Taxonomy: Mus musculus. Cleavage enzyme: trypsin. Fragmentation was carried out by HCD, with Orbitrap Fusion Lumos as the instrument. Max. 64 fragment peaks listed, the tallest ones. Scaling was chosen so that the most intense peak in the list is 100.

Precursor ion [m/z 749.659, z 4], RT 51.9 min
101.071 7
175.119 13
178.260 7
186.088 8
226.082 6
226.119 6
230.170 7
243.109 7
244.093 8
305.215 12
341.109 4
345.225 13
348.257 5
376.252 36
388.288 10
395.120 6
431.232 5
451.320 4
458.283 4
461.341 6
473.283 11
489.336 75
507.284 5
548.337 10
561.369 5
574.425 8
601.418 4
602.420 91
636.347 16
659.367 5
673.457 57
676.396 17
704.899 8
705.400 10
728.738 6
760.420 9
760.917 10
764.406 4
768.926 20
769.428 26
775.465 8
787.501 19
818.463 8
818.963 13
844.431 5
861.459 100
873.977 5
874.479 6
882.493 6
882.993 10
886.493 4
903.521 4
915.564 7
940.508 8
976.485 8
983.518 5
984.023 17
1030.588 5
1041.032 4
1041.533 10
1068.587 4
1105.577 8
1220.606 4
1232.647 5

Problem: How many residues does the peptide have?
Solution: The peptide is 21 residues long.

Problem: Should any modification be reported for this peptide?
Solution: Yep: a TMTpro tag on the N-terminus and a TMTpro tag on K13.

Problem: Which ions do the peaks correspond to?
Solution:
175.119: y1
345.225: y3
473.283: y4
636.347: y5
764.406: y6
861.459: y7
431.232: y7 2+
976.485: y8
704.899: y9 2+
768.926: y10 2+
818.463: y11 2+
882.493: y12 2+
983.518: y14 2+
1041.032: y15 2+
376.252: b1
489.336: b2
602.420: b3
673.457: b4
787.501: b5
915.564: b6
1030.588: b7
1232.647: b9
844.431: y7-NH3
760.420: y10-NH3 2+
873.977: y12-NH3 2+
348.257: a1
461.341: a2
574.425: a3
186.088: int(AN)
226.119: int(PQ)
243.109: int(NQ)
244.093: int(QD)
548.337: int(K(tmtpro)D)
561.369: int(QK(tmtpro))
676.396: int(QK(tmtpro)D)
775.465: int(VQK(tmtpro)D)
101.071: Q immonium
305.215: cleaved tag
705.400: y9 2+ M+1
760.917: y10-NH3 2+ M+1
769.428: y10 2+ M+1
818.963: y11 2+ M+1
874.479: y12-NH3 2+ M+1
882.993: y12 2+ M+1
1041.533: y15 2+ M+1

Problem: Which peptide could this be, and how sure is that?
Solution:
#1 (tmtpro)-ALLANQDSDQVQK(tmtpro)DPQYQGLR (confident)